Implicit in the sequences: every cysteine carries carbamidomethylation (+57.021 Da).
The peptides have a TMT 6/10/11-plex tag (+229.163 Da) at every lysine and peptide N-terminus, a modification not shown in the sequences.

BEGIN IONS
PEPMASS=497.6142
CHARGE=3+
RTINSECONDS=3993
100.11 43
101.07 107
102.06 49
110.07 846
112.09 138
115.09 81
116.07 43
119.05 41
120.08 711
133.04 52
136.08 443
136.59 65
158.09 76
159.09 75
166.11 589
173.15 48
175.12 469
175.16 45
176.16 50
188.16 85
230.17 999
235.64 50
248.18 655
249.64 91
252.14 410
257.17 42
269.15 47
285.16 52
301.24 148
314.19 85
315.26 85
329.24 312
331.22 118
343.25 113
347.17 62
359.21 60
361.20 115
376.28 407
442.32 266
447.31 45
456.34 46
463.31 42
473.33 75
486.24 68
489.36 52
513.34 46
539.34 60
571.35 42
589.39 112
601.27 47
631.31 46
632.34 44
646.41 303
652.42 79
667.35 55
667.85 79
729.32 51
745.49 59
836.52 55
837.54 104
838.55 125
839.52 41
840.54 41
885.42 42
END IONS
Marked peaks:
230.17 → whole tag
120.08 → Imm-F
166.11 → y(2) 2+
175.12 → y(1)
252.14 → y(4) 2+
329.24 → b(1)
646.41 → b(4)
442.32 → b(2)
301.24 → a(1)
112.09 → Imm-R-NH3
331.22 → y(2)
589.39 → b(3)
101.07 → Imm-Q
314.19 → y(2)-NH3
158.09 → y(1)-NH3
486.24 → y(4)-NH3
285.16 → internal GVQ
729.32 → y(6)-NH3
601.27 → y(5)-NH3
885.42 → y(8)-NH3
Candidate: VIFGVQDGDRR
Reliability: secure, 99%
Monoisotopic mass: 1489.8204 Da
Error: +0.2 ppm
Explained intensity: 51%
Cleavages seen: 7 of 10
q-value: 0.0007
From protein: Complement C3 (C3, Q2UVX4)
Cleavage: one end was not made by the enzyme

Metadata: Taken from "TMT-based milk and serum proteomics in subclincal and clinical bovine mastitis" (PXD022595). Sample source (organism): Bos taurus. BCA protein assay; 35 µg protein reduced (DTT), alkylated (IAA), acetone-precipitated, trypsin-digested; TMT sixplex labelling with pooled internal standard; DDA LC-MS/MS on Q Exactive. Sample conditions: material: serum. Protease for the digest: trypsin. Instrument | Q Exactive.